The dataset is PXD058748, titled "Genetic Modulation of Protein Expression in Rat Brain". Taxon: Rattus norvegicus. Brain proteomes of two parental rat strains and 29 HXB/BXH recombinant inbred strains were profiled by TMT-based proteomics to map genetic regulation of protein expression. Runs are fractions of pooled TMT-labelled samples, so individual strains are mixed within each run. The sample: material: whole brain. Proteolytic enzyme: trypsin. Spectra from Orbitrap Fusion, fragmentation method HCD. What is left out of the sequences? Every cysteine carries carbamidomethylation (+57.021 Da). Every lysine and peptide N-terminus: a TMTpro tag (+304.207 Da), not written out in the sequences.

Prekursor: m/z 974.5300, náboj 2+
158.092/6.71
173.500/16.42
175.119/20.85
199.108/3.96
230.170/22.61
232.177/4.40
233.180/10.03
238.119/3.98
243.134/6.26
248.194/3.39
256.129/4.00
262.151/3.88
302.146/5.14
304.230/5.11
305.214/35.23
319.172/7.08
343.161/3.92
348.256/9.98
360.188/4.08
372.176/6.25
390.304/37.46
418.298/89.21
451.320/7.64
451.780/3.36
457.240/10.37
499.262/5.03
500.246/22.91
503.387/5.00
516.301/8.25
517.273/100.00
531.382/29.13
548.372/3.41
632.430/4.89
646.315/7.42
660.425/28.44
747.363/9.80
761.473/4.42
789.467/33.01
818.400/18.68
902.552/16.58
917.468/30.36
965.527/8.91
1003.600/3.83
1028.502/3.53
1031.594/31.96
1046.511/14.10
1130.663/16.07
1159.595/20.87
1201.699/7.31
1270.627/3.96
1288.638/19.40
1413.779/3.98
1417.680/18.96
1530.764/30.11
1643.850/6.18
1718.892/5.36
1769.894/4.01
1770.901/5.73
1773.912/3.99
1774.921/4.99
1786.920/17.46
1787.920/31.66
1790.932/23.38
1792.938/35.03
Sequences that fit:
- LLEELEVATEPTGSR [99%]
Modified residues: only the fixed ones | Elemental formula: C78[13C]7H143N19[15N]2O30 | Precursor mass error: -1.6 ppm | Intensity explained: 75% | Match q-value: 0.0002 | Taxon: Rattus norvegicus | Neutral mass: 1947.045 Da | Order not shown by the fragments: P11-T12
Assigned peaks:
m/z 158.09: y1-NH3
m/z 175.12: y1
m/z 199.11: internal PT
m/z 238.12: internal PTG-H2O
m/z 243.13: internal LE
m/z 256.13: internal PTG
m/z 262.15: y2
m/z 302.15: y3-NH3
m/z 305.21: tag ion
m/z 319.17: y3
m/z 343.16: internal PTGS
m/z 372.18: internal LEE
m/z 390.30: a1
m/z 418.30: b1
m/z 499.26: y5-H2O
m/z 500.25: y5-NH3
m/z 503.39: a2
m/z 517.27: y5
m/z 531.38: b2
m/z 632.43: a3
m/z 646.32: y6
m/z 660.43: b3
m/z 747.36: y7
m/z 761.47: a4
m/z 789.47: b4
m/z 818.40: y8
m/z 902.55: b5
m/z 917.47: y9
m/z 965.53: p-H2O++
m/z 1003.60: a6
m/z 1028.50: y10-H2O
m/z 1031.59: b6
m/z 1046.51: y10
m/z 1130.66: b7
m/z 1159.60: y11
m/z 1201.70: b8
m/z 1270.63: y12-H2O
m/z 1288.64: y12
m/z 1413.78: b10-H2O
m/z 1417.68: y13
m/z 1530.76: y14